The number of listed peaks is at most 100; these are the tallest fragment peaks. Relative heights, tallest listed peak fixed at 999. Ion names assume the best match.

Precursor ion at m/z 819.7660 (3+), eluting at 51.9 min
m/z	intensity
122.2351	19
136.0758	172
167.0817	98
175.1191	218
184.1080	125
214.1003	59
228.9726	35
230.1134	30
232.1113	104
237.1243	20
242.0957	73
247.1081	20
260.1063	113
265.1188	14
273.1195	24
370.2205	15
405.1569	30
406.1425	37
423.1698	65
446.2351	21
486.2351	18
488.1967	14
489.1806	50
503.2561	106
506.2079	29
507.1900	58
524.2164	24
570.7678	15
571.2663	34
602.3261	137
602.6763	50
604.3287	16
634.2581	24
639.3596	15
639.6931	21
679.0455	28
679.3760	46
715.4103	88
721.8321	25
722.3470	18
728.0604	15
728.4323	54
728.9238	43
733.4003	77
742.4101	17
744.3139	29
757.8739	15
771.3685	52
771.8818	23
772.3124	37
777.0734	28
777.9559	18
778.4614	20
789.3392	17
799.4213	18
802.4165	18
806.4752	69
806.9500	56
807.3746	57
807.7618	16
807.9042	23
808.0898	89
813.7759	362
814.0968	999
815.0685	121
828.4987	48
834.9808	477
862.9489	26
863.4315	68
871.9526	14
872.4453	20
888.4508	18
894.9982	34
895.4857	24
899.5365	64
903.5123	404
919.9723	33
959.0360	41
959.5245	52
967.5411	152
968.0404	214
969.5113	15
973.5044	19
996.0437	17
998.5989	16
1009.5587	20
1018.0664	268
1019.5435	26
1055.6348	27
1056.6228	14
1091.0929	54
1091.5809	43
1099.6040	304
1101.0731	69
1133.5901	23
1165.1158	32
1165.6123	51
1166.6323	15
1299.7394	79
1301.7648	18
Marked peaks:
ion	m/z
y1	175.1191
y4	446.2351
y5	503.2561
y6	602.3261
y7	715.4103
y8	828.4987
y9	899.5365
y10	998.5989
y11	1055.6348
y13	1299.7394
y14^2+	728.4323
y15^2+	777.9559
y16^2+	806.4752
y17^2+	834.9808
y18^2+	903.5123
y19^2+	967.5411
y20^2+	1018.0664
y20^3+	679.0455
y21^2+	1099.6040
y21^3+	733.4003
y22^2+	1165.1158
b2	260.1063
b3	423.1698
b4	524.2164
b6	789.3392
b16^2+	871.9526
y2-NH3	273.1195
y5-NH3	486.2351
y18-NH3^2+	894.9982
y19-NH3^2+	959.0360
y20-NH3^2+	1009.5587
y21-NH3^2+	1091.0929
b2-H2O	242.0957
b3-H2O	405.1569
b3-NH3	406.1425
b4-H2O	506.2079
b4-NH3	507.1900
b5-H2O	634.2581
b6-NH3	772.3124
b10-H2O^2+	570.7678
b10-NH3^2+	571.2663
b13-NH3^2+	721.8321
b14-NH3^2+	771.3685
b16-H2O^2+	862.9489
b16-NH3^2+	863.4315
b17-NH3^2+	919.9723
b18-NH3^2+	969.5113
b22-NH3^2+	1133.5901
a2	232.1113
prec-NH3^3+	814.0968
internal-TQ	230.1134
internal-YT-CO	237.1243
internal-YT-H2O	247.1081
internal-YT	265.1188
internal-GGVR	370.2205
Imm-Y	136.0758
y20^3+ isotope	679.3760
y15^2+ isotope	778.4614
y19^2+ isotope	968.0404
y22^2+ isotope	1165.6123
Proposed peptides:
1. QMYTQHGGVRPFGVALIVGGVDR, 99%
Modified residues: none; Mass error: +0.6 ppm; Intensity explained: 75%; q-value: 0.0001; Order taken from the database: P11-F12, G20-D22

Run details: The sample: organism: Metallosphaera javensis; material: whole cells; treatment: none (host monoculture). Digestion protease: trypsin. Fragmentation: HCD; instrument: Orbitrap Exploris 480.